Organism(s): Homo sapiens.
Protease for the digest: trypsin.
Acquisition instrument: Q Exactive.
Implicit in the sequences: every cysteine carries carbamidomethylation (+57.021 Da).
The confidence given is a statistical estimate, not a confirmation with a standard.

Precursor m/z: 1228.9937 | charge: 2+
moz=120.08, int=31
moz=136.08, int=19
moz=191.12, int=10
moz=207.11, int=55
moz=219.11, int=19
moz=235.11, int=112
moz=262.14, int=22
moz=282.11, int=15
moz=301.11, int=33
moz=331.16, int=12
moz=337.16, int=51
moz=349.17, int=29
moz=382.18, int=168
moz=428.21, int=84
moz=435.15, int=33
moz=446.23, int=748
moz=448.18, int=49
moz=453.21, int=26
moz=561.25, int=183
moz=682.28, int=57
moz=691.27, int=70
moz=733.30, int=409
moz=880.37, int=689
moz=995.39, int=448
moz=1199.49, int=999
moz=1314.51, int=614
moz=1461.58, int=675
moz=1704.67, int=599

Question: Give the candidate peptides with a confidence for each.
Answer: AYFAGGDAGDAFDGFDFGDDPSDK (prob. 0.99)

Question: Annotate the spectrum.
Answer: 262.14 -> y2+; 349.17 -> y3+; 446.23 -> y4+; 561.25 -> y5+; 733.30 -> y7+; 880.37 -> y8+; 995.39 -> y9+; 1199.49 -> y11+; 1314.51 -> y12+; 1461.58 -> y13+; 1704.67 -> y16+; 235.11 -> b2+; 382.18 -> b3+; 453.21 -> b4+; 682.28 -> b7+; 331.16 -> y3-H2O+; 428.21 -> y4-H2O+; 207.11 -> a2+; 191.12 -> internal-FA-CO; 219.11 -> internal-FA; 301.11 -> internal-AGGD; 435.15 -> internal-DGFD; 120.08 -> F immonium; 136.08 -> Y immonium

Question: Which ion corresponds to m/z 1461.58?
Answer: That's y13+ at m/z 1461.58, in other words the last 13 residues (FDGFDFGDDPSDK), charge 1+.